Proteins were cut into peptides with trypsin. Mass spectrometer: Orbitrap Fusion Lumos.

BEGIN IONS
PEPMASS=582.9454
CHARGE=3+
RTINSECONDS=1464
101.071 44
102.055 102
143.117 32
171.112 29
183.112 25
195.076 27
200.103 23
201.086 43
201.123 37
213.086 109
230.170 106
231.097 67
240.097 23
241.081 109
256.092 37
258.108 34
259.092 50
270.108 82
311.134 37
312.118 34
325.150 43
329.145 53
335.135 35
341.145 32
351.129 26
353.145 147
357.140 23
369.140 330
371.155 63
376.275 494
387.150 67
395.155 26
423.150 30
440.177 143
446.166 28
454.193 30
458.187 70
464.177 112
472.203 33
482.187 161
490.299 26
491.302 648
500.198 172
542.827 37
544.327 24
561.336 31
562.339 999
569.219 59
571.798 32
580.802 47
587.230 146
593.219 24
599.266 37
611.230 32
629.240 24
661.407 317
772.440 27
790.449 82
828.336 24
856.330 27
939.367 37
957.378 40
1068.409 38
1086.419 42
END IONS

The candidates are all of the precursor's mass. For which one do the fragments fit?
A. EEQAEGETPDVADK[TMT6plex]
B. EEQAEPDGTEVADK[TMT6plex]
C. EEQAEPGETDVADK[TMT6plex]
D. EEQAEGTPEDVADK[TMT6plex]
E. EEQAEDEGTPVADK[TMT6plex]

B: EEQAEPDGTEVADK[TMT6plex].

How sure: confident
Fragment assignments: 376.28 (y1), 491.30 (y2), 562.34 (y3), 661.41 (y4), 790.45 (y5), 580.80 (y9 2+), 259.09 (b2), 387.15 (b3), 458.19 (b4), 587.23 (b5), 856.33 (b8), 957.38 (b9), 1086.42 (b10), 544.33 (y3-H2O), 772.44 (y5-H2O), 571.80 (y9-H2O 2+), 241.08 (b2-H2O), 369.14 (b3-H2O), 440.18 (b4-H2O), 569.22 (b5-H2O), 939.37 (b9-H2O), 1068.41 (b10-H2O), 102.06 (a1), 231.10 (a2), 828.34 (a8), 143.12 (internal VA-CO), 171.11 (internal VA), 200.10 (internal QA), 201.09 (internal AE), 213.09 (internal PD), 240.10 (internal EQ-H2O), 258.11 (internal EQ), 270.11 (internal PDG), 311.13 (internal EQA-H2O), 329.15 (internal EQA), 371.16 (internal PDGT), 500.20 (internal PDGTE), 599.27 (internal PDGTEV), 101.07 (Q immonium), 230.17 (intact tag)